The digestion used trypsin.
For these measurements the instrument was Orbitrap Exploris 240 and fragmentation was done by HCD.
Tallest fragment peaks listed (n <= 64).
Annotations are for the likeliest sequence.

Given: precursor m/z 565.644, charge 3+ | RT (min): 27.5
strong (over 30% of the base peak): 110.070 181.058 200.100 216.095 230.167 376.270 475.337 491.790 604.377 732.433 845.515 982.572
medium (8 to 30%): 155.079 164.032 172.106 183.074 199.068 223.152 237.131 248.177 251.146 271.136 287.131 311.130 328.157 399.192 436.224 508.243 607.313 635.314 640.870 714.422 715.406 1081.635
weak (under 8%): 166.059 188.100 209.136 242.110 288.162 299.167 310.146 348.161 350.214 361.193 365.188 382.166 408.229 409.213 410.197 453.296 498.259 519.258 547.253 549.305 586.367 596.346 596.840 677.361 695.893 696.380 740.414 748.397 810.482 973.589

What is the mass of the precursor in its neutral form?
(m/z − 1.00728) × 3 = 1693.910 Da.

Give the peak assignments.
mz,ion
732.433,y4+
216.095,b2+
845.515,y5+
110.070,immonium H
376.270,y1+
604.377,y3+
200.100,int. QA
982.572,y6+
475.337,y2+
230.167,tag ion
491.790,y6++
715.406,y4-NH3+
251.146,int. HL
223.152,int. HL-CO
199.068,b2-NH3+
237.131,int. VH
287.131,b3+
328.157,int. QAQ
271.136,int. AQA
714.422,y4-H2O+
436.224,int. AQVH
1081.635,y7+
640.870,y9++
399.192,int. QAQA
508.243,int. HLQE
172.106,int. QA-CO
209.136,int. VH-CO
188.100,a2+
586.367,y3-H2O+
740.414,y11++
365.188,int. QVH
350.214,int. VHL
596.840,y8-NH3++
696.380,y10-NH3++
695.893,y10-H2O++
299.167,int. AQV
596.346,y8-H2O++

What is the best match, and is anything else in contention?
1. SQAQAQVHLQEVK(tmt), probability 99%

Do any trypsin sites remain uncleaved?
None were missed.